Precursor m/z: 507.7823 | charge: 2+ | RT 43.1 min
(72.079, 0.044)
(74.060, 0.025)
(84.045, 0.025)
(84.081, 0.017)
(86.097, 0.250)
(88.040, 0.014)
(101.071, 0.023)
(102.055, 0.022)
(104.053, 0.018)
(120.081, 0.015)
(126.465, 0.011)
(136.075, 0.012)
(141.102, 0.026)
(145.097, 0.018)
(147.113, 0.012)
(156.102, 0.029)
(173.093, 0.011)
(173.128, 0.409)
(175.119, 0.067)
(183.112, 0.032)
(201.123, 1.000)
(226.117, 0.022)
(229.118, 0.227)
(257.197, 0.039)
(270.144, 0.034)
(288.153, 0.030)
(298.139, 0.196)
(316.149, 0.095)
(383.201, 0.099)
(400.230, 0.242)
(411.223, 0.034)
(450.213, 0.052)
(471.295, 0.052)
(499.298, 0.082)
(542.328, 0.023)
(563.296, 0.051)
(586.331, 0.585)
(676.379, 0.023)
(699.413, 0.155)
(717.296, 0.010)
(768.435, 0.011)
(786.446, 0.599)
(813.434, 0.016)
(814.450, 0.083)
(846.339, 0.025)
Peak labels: 175.119 y1 +R; 400.230 y3 +PQ; 499.298 y4 +V; 586.331 y5 +S; 699.413 y6 +I; 786.446 y7 +S; 229.118 b2 +DI; 316.149 b3 +S; 383.201 y3-NH3; 768.435 y7-H2O; 298.139 b3-H2O; 411.223 b4-H2O; 88.040 a1; 201.123 a2; 288.153 a3; 226.117 int(PQ); 72.079 imm. V; 84.045 imm. Q-NH3; 86.097 imm. L/I; 101.071 imm. Q
Interpretation: DISISVPQR 0.99
PTMs: none
Theoretical neutral mass: 1013.5506 Da
Intensity explained: 78%
Bond coverage: 6 of 8
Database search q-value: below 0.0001
Protein match: RTT106 protein (rtt106, A0A8S9A1S6)
Location: 101-109
Protein's organism: Sordaria macrospora
Neutral mass: 1013.550 Da
Likely co-fragmented peptide: DRDAQMEIIGSMR/3 at m/z 507.91, with 450.213 y4; 563.296 y5; 676.379 y6; 717.296 b6; 846.339 b7

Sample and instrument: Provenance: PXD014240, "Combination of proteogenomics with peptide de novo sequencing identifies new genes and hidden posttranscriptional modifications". The sample was prepared from Sordaria macrospora. Recorded for this sample: strain: R19027 (wild type); genotype: wild type; genome: PRJNA391581; material: mycelium; time: 7 days; medium: BMM liquid medium; method: trypsin digestion, pH 8. Proteolysis was carried out with trypsin.